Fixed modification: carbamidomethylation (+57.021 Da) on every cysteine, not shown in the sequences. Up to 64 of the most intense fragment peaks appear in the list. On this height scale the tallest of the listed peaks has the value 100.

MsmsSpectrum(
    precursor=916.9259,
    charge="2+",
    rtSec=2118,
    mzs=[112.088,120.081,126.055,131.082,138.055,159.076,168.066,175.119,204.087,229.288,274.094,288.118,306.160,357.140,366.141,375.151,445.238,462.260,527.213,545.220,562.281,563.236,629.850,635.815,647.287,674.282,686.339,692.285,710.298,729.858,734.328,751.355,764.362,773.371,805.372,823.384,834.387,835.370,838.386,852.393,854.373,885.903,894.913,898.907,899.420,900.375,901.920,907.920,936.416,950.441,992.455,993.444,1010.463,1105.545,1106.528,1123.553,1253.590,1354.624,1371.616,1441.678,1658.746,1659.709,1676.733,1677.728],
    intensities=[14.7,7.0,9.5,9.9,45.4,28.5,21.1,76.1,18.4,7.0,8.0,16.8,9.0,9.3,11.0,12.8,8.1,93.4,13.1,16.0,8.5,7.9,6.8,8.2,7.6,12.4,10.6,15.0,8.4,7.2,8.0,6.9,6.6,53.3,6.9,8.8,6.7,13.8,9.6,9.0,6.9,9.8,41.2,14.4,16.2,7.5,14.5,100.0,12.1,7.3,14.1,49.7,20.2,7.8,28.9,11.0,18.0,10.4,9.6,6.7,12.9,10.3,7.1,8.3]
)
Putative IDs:
1. SAESSTFLGTTSSDMRR - 99%
Mods: none
Formula: C73H121N23O30S
Error: +0.1 ppm
Intensity explained: 70%
Cleavages seen: 11 of 16
Protein match: Equatorin (EQTN, Q9NQ60)
Residues: 246-262
Annotation: y1 at 175.12, y3 at 462.26, y6 at 751.36, y7 at 852.39, y9 at 1010.46, y10 at 1123.55, y10^2+ at 562.28, y11^2+ at 635.82, y12^2+ at 686.34, y13^2+ at 729.86, y14^2+ at 773.37, b2 at 159.08, b3 at 288.12, b4 at 375.15, b6 at 563.24, b7 at 710.30, b8 at 823.38, b16 at 1658.75, y3-NH3 at 445.24, y5-NH3 at 647.29, y6-NH3 at 734.33, y7-H2O at 834.39, y7-NH3 at 835.37, y8-NH3 at 936.42, y9-H2O at 992.46, y9-NH3 at 993.44, y10-H2O at 1105.55, y10-NH3 at 1106.53, y11-NH3 at 1253.59, y13-NH3 at 1441.68, y14-H2O^2+ at 764.36, b4-H2O at 357.14, b6-H2O at 545.22, b7-H2O at 692.29, b8-H2O at 805.37, a2 at 131.08, precursor-H2O^2+ at 907.92, immonium R-NH3 at 112.09, immonium F at 120.08

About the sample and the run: Organism(s): Homo sapiens. Sample conditions: material: ejaculated spermatozoa. The proteins were cleaved with trypsin. MS/MS fragmentation: HCD.